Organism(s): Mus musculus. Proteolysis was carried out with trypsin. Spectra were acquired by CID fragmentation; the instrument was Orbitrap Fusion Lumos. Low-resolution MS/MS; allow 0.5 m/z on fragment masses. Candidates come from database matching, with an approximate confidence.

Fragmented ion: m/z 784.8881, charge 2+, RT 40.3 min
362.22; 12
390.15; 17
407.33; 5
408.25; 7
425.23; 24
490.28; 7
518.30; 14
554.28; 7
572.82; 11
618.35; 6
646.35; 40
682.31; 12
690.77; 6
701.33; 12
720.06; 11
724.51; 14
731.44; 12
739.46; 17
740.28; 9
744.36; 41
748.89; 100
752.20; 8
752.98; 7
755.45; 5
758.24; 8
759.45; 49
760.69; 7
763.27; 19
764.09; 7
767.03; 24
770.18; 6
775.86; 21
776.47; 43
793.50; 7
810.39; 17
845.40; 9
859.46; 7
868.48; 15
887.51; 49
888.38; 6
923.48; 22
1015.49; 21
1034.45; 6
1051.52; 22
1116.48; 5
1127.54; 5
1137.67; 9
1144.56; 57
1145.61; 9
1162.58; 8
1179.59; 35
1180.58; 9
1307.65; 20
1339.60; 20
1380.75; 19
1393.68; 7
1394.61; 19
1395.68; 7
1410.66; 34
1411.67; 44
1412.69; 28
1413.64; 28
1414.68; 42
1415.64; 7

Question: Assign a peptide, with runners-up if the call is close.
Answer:
#1 (+229.16)-C(+57.02)QQLQQEYSR, probability 99%

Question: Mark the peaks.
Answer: [(362.22, "a(1)"), (390.15, "b(1)"), (407.33, "y(3)-18"), (408.25, "y(3)-17"), (425.23, "y(3)"), (490.28, "a(2)"), (518.30, "b(2)"), (554.28, "y(4)"), (618.35, "a(3)"), (646.35, "b(3)"), (682.31, "y(5)"), (731.44, "a(4)"), (759.45, "b(4)"), (775.86, "parent-18(2+)"), (793.50, "y(6)-17"), (810.39, "y(6)"), (859.46, "a(5)"), (887.51, "b(5)"), (888.38, "b(5) 13C"), (923.48, "y(7)"), (1015.49, "b(6)"), (1034.45, "y(8)-17"), (1051.52, "y(8)"), (1127.54, "b(7)-17"), (1144.56, "b(7)"), (1145.61, "b(7) 13C"), (1162.58, "y(9)-17"), (1179.59, "y(9)"), (1180.58, "y(9) 13C"), (1307.65, "b(8)"), (1394.61, "b(9)"), (1395.68, "b(9) 13C")]

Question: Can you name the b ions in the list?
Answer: b1, b2, b3, b4, b5, b6, b7, b8 and b9.